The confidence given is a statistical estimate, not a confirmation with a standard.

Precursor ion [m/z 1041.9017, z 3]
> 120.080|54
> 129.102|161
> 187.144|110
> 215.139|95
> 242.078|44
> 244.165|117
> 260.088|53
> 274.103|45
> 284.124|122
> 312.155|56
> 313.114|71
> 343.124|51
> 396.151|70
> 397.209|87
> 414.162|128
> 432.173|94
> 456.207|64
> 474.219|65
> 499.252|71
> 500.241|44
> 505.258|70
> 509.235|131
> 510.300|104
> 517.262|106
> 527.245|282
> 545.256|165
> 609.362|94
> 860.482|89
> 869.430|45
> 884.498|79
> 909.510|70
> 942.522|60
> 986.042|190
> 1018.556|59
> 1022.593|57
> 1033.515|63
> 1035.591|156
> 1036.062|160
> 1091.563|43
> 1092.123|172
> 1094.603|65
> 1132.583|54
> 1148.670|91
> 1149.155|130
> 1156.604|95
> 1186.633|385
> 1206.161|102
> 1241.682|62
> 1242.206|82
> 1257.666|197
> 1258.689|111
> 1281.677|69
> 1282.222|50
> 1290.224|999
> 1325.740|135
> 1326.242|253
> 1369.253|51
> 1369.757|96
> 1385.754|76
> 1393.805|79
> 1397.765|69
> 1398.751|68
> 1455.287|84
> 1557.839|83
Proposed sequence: LTDGSAPADLLVSGGVITAKAPAGTLLESAAEK
Probability correct: 99%
Other possibilities: none
PTMs: none
Chemical formula: C136H231N35O48
Intensity explained: 69%
Backbone bonds with an ion: 19 of 32
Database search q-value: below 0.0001
Protein match: Dihydroorotase, multifunctional complex type (Amuc_0111, B2ULR2)
Protein positions: 12-44
Protein's organism: Akkermansia muciniphila
Neutral mass: 3122.683 Da
Residues the ladder does not order: L1-T2, G14-I17, T18-A19, P22-A23, G24-T25, L26-E28, S29-K33
Assigned peaks: 129.102 [y1-H2O] | 187.144 [a2] | 215.139 [b2] | 242.078 [int(DGS-H2O)] | 260.088 [int(DGS)] | 274.103 [int(TDG)] | 284.124 [int(PAD)] | 312.155 [b3-H2O] | 397.209 [int(PADL)] | 456.207 [b5-H2O] | 474.219 [b5] | 505.258 [y5] | 517.262 [a6] | 527.245 [b6-H2O] | 545.256 [b6] | 609.362 [int(PADLLV)] | 860.482 [y8] | 942.522 [y20²⁺] | 986.042 [y21²⁺] | 1018.556 [y10] | 1035.591 [y22²⁺] | 1092.123 [y23²⁺] | 1148.670 [y24²⁺] | 1186.633 [y12] | 1206.161 [y25²⁺] | 1241.682 [y26²⁺] | 1257.666 [y13] | 1290.224 [y27²⁺] | 1325.740 [y28²⁺] | 1326.242 [y28²⁺+i] | 1369.253 [y29²⁺] | 1369.757 [y29²⁺+i] | 1385.754 [y14] | 1397.765 [y30²⁺] | 1455.287 [y31²⁺] | 1557.839 [y16]

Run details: The sample was obtained from Akkermansia muciniphila ATCC BAA-835. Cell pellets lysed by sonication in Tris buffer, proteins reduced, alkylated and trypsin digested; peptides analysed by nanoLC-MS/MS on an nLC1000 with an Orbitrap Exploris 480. Proteins were proteolysed with trypsin. Instrument and fragmentation method: Orbitrap Exploris 480, HCD.